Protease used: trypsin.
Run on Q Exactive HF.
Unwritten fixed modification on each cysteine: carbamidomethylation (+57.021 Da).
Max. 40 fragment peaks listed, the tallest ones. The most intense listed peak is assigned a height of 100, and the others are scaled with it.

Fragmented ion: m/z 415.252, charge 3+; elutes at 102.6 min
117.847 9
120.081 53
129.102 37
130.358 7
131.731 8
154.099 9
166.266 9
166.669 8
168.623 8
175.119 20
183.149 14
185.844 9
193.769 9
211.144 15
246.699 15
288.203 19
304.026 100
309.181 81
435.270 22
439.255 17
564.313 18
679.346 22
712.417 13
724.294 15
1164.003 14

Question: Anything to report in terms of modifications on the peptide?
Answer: Negative.

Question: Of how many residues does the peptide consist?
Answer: The peptide is 10 residues long.

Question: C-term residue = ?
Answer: Arginine (R).

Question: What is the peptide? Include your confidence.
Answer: LKPLLDEFLR
Probability correct: 99%

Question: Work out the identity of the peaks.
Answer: [(120.081, "F immonium"), (175.119, "y1"), (288.203, "y2"), (435.270, "y3"), (439.255, "int(PLLD)"), (564.313, "y4"), (679.346, "y5")]